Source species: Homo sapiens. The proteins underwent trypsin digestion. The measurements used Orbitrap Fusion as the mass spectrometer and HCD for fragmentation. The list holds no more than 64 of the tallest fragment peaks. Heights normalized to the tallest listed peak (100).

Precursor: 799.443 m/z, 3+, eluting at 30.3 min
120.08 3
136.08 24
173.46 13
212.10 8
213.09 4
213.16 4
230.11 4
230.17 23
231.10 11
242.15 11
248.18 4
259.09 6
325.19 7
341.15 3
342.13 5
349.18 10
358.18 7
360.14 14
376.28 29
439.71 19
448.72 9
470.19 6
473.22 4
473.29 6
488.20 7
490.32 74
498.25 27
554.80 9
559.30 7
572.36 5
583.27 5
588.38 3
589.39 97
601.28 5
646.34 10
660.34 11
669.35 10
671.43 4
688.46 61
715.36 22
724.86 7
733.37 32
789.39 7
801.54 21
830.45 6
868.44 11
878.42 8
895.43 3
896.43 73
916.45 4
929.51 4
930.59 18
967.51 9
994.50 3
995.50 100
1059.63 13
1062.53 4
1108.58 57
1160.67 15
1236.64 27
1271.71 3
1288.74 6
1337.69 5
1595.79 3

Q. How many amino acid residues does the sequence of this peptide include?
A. 18 residues.

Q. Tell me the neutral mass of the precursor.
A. The value is 2395.307 Da, the product of (m/z − 1.00728) and 3.

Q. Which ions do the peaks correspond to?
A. y1+ 376.28, y2+ 490.32, y3+ 589.39, y4+ 688.46, y5+ 801.54, y6+ 930.59, y7+ 1059.63, y8+ 1160.67, y9+ 1288.74, b4+ 559.30, b5+ 646.34, b6+ 733.37, b7+ 896.43, b8+ 995.50, b9+ 1108.58, b10+ 1236.64, b11+ 1337.69, b13+ 1595.79, y2-NH3+ 473.29, y3-NH3+ 572.36, y4-NH3+ 671.43, y9-NH3+ 1271.71, b6-H2O+ 715.36, b7-H2O+ 878.42, a7+ 868.44, a8+ 967.51, int. QT-H2O 212.10, int. TE-H2O 213.09, int. VL 213.16, int. QT 230.11, int. TE 231.10, int. LQ 242.15, int. EE 259.09, int. TEE-H2O 342.13, int. TEE 360.14, int. TEEL 473.22, int. QTEE 488.20, imm. Y 136.08, tag ion 230.17

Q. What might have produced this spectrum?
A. [TMT6plex]-GGSQSSYVLQTEELVVNK[TMT6plex]
Conf.: 99%
Other possibilities: -

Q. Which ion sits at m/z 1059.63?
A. That's y7+ at m/z 1059.63, in other words the last 7 residues (EELVVNK), charge 1+.

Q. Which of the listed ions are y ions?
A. y1, y2, y3, y4, y5, y6, y7, y8 and y9.

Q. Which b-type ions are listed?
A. b4, b5, b6, b7, b8, b9, b10, b11 and b13.

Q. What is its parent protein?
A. Semenogelin-2 (SEMG2, Q02383), residues 188 to 205.